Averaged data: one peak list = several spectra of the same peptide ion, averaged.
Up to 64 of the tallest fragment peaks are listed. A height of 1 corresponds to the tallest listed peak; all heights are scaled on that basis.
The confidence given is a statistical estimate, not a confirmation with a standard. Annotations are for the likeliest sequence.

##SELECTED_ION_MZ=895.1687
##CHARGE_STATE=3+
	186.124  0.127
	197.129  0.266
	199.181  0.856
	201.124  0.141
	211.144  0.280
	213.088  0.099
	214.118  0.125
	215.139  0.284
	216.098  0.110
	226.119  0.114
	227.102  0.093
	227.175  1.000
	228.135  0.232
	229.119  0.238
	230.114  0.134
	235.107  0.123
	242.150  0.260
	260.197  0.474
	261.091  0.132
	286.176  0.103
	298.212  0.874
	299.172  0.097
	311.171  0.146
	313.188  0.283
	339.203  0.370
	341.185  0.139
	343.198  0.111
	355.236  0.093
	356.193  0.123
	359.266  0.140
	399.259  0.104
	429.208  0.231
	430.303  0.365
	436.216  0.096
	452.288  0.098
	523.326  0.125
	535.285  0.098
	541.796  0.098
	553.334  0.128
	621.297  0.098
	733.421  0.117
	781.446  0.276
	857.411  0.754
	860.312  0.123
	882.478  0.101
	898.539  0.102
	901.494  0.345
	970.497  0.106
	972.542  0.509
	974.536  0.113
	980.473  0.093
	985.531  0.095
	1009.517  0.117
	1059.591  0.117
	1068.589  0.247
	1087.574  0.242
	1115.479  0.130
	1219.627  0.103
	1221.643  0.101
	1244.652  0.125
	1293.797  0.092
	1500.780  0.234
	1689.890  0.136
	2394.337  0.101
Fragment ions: {"199.18": "a2", "227.18": "b2", "260.20": "y2", "286.18": "int AIT", "298.21": "b3", "299.17": "int NIA", "341.19": "int PDK", "359.27": "y3", "399.26": "int LAIT", "430.30": "y4", "541.80": "y10-H2O++", "553.33": "int PDKLV", "901.49": "y8", "972.54": "y9", "1244.65": "y12"}
Proposed peptide: ILAITPDKLVLDFGSQAEDNIAVLK (toss-up) / LLAITPDKLVLDFGSQAEDNIAVLK (long shot)

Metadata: Taxon: Escherichia coli. Ions fragmented via HCD.